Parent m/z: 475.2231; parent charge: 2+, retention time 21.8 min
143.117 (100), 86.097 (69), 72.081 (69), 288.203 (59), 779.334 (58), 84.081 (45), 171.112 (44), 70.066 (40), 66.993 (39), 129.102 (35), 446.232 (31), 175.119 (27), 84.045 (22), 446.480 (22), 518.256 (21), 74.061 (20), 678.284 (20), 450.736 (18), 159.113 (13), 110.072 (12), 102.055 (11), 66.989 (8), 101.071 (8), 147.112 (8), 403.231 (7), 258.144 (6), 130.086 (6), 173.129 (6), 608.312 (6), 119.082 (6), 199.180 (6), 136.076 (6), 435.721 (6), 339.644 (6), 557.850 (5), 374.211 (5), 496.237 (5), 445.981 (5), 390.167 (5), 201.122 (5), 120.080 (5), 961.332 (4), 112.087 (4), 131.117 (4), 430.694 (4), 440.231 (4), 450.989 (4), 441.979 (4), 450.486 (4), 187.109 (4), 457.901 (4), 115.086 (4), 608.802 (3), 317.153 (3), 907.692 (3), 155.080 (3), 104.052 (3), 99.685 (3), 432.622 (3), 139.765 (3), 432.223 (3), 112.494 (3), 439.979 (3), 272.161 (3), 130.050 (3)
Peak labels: 143.117: a2; 86.097: imm L/I; 72.081: imm V; 288.203: y2; 779.334: y6; 171.112: b2; 175.119: y1; 518.256: y4; 74.061: imm T; 678.284: y5; 403.231: y3; 173.129: VT-CO internal; 339.644: y5²⁺; 390.167: y6²⁺; 201.122: VT internal; 112.087: imm R-NH3; 430.694: y7-H2O²⁺; 272.161: b3
Rank 1: AVTC[+57.0215]DDLR (prob. 0.99)
Modified residues: carbamidomethylation on C4 | Monoisotopic mass: 948.4335 Da | Matched intensity: 54% | Backbone bonds with an ion: 6 of 7 | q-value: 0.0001 | Taxon: Toxoplasma gondii | Precursor neutral mass: 948.432 Da | Order not fixed by the main ion series: A1-V2

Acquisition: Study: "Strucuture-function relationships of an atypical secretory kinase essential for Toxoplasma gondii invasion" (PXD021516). Sampled organism(s): Toxoplasma gondii GT1. Toxoplasma gondii tachyzoites with the rhoptry kinase RON13 knocked down were compared with parental parasites. RON4 was immunoprecipitated and analysed by mass spectrometry to study the RON complex. The study aims to show how RON13 affects phosphorylation and invasion. Protease used: trypsin. Note that the instrument was Q Exactive Plus.